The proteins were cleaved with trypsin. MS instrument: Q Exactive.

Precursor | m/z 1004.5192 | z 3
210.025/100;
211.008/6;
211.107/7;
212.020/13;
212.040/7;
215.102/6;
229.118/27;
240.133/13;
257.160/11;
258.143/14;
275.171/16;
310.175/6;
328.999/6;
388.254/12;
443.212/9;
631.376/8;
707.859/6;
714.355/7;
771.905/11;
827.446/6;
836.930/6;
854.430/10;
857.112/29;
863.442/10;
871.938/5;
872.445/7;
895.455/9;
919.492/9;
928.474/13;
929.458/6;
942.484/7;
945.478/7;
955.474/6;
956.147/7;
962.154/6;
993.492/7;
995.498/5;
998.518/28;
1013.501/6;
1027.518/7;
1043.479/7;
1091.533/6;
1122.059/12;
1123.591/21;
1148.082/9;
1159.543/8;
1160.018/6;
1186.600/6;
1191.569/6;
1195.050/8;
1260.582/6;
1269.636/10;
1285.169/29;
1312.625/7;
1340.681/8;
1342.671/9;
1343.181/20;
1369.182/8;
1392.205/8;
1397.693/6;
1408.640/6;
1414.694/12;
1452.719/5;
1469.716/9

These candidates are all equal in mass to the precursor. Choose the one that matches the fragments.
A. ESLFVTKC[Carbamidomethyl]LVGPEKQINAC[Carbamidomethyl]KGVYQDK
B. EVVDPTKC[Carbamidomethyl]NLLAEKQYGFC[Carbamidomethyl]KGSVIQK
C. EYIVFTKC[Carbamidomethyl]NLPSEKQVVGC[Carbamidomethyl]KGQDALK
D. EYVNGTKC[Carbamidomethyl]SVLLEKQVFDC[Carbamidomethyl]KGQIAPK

Candidate B: EVVDPTKC[Carbamidomethyl]NLLAEKQYGFC[Carbamidomethyl]KGSVIQK.

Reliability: 0.99
Annotation: y2 = 275.171, y3 = 388.254, y6 = 631.376, y8 = 919.492, y10 = 1123.591, y12 = 1414.694, y12++ = 707.859, y13++ = 771.905, y15++ = 871.938, y16++ = 928.474, y19++ = 1122.059, y22++ = 1285.169, y23++ = 1342.671, y23+++ = 895.455, y24++ = 1392.205, b2 = 229.118, b4 = 443.212, b9 = 1043.479, b11 = 1269.636, b12 = 1340.681, b13 = 1469.716, b15++ = 863.442, b23++ = 1312.625, b24++ = 1369.182, y2-H2O = 257.160, y2-NH3 = 258.143, y12-NH3 = 1397.693, b2-H2O = 211.107, b3-H2O = 310.175, b13-NH3 = 1452.719, b15-H2O++ = 854.430, p-H2O+++ = 998.518, internal VD = 215.102, internal PTKC[Carbamidomethyl]NL = 714.355, y15++ 13C = 872.445, y23++ 13C = 1343.181